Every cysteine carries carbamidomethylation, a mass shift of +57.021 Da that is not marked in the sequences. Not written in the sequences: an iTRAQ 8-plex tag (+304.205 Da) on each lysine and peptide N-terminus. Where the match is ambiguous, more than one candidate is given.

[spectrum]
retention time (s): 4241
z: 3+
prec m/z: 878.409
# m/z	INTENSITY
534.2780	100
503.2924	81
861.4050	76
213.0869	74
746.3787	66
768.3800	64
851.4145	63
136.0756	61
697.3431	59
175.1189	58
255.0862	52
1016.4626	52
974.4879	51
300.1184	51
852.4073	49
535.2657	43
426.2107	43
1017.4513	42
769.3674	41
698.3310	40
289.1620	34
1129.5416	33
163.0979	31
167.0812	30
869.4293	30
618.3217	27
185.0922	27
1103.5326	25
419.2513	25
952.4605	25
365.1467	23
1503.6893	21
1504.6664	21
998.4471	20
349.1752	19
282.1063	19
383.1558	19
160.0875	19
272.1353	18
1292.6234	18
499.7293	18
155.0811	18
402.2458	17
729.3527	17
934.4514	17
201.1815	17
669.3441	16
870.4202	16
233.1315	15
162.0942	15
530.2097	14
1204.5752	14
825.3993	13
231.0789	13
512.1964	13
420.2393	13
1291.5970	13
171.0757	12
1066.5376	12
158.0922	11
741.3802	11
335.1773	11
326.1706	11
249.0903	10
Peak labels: b2 (534.28) | y4 (503.29) | y7 (861.41) | internal-PD (213.09) | y6 (746.38) | b4 (768.38) | b5-H2O (851.41) | immonium Y (136.08) | b3 (697.34) | y1 (175.12) | b6 (1016.46) | y8 (974.49) | internal-PDS (300.12) | b5-NH3 (852.41) | y2 (289.16) | b7 (1129.54) | b5 (869.43) | y5 (618.32) | internal-PD-CO (185.09) | y9 (1103.53) | b1 (419.25) | b6-CH4SO (952.46) | y13 (1503.69) | b6-H2O (998.45) | internal-PDS-H2O (282.11) | y2-NH3 (272.14) | y3 (402.25) | y6-NH3 (729.35) | a3 (669.34) | internal-PDSTE (530.21) | y10 (1204.58) | internal-TM(ox)-H2O (231.08) | y11 (1291.60) | y1-NH3 (158.09) | internal-LPD (326.17) | internal-TM(ox) (249.09)
Potential peptides:
  NDYATM(ox)LPDSTEIDQDTINR picked at isotope +1 - 80%

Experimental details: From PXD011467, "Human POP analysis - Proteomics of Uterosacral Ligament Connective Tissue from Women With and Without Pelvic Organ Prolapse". This sample is of Homo sapiens origin. The sample: material: uterosacral ligament connective tissue. The digest was prepared with trypsin. Data were collected on Q Exactive.